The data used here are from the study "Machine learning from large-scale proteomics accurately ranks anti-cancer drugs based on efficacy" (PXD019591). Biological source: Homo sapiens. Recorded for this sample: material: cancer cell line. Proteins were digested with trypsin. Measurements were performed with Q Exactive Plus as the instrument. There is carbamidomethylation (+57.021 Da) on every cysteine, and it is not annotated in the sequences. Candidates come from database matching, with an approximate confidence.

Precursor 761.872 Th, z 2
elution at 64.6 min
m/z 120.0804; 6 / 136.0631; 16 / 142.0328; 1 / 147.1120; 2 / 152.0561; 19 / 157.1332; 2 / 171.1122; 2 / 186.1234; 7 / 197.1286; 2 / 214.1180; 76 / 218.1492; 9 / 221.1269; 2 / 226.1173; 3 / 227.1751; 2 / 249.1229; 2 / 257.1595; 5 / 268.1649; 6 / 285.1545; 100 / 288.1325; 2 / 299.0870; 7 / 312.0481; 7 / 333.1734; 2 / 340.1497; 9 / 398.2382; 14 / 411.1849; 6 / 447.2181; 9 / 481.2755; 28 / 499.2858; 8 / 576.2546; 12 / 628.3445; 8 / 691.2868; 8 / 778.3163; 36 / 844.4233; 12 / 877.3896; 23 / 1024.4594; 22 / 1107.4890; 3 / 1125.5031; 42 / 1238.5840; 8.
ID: (+43.01)-GLAITFVSDENDAK
Confidence in the match: 90%
Mods: carbamylation on the N-terminus | Formula: C65H103N17O25 | Intensity explained: 82% | Precursor neutral mass: 1521.729 Da | Order taken from the database: G1-L2
Interpreted peaks: 120.08 is immonium F, 147.11 is y1, 186.12 is a2, 214.12 is b2, 218.15 is y2, 221.13 is internal TF-CO, 249.12 is internal TF, 257.16 is a3, 285.15 is b3, 333.17 is y3, 398.24 is b4, 447.22 is y4, 481.28 is b5-H2O, 499.29 is b5, 576.25 is y5, 628.34 is b6-H2O, 691.29 is y6, 778.32 is y7, 877.39 is y8, 1024.46 is y9, 1107.49 is y10-H2O, 1125.50 is y10, 1238.58 is y11